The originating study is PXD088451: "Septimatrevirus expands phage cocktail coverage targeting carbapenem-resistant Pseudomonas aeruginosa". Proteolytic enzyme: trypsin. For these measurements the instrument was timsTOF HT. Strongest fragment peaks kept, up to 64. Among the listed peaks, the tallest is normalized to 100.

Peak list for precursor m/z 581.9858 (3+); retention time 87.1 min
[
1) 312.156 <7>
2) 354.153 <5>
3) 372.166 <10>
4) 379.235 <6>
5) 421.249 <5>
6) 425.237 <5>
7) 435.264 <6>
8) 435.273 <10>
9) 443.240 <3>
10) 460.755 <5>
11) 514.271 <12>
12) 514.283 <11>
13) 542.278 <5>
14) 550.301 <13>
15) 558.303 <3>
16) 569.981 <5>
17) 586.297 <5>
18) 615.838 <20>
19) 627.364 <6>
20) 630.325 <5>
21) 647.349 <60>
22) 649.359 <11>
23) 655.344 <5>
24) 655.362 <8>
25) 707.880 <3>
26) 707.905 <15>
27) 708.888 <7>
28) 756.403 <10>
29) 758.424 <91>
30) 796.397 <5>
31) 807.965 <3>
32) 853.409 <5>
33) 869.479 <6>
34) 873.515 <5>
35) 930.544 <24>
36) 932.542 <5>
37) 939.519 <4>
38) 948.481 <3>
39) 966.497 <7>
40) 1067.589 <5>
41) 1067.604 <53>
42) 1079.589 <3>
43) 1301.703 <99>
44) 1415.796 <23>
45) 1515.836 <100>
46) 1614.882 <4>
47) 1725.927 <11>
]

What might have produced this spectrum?
EVTIAYHGILPDLFR
How sure: 99%

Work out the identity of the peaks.
312.156 (b3-18), 372.166 (internal AYH), 425.237 (b4-18), 435.273 (y3), 514.283 (b5), 550.301 (y4), 615.838 (y10(2+)), 630.325 (y5-17), 647.349 (y5), 655.344 (b12(2+)), 707.905 (y12(2+)), 758.424 (y13(2+)), 796.397 (b7-18), 807.965 (y14(2+)), 873.515 (y7), 930.544 (y8), 966.497 (b9-18), 1067.604 (y9), 1079.589 (b10-18), 1301.703 (y11), 1515.836 (y13)

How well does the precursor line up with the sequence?
m/z calculated: 581.9858. Resulting error: 0.0 ppm.

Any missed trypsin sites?
No, none.

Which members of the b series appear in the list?
b5 and b12.

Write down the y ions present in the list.
y3, y4, y5, y7, y8, y9, y10, y11, y12, y13 and y14.